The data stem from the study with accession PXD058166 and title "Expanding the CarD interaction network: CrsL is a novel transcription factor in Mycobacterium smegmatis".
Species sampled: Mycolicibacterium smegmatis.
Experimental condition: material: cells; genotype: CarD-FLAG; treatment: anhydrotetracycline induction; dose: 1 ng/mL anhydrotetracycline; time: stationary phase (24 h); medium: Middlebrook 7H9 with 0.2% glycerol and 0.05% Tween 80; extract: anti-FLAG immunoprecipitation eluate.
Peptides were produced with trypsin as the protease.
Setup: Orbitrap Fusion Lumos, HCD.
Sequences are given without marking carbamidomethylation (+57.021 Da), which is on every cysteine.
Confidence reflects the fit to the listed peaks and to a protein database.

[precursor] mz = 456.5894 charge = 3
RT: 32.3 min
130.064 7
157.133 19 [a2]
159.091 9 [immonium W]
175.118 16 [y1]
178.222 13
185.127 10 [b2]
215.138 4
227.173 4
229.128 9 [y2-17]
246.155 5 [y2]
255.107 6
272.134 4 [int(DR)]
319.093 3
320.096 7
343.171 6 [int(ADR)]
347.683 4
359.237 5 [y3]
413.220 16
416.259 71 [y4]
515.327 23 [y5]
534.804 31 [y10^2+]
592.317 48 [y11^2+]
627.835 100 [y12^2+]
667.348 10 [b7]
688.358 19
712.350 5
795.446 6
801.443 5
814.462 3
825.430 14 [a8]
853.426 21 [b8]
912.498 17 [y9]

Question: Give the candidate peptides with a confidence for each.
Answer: LADRPGGWVGLAR, probability 0.99

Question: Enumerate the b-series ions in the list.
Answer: b2, b7 and b8.

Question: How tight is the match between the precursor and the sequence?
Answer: The computed m/z is 456.5896; the error is therefore -0.4 ppm.

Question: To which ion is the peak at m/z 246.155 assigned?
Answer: m/z 246.155 is assigned as y2, that is, the last 2 residues (AR), charge 1+.

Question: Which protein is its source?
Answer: Uncharacterized protein (MSMEI_3513, I7GA10), residues 190 to 202; number of other genes with the same peptide: 1.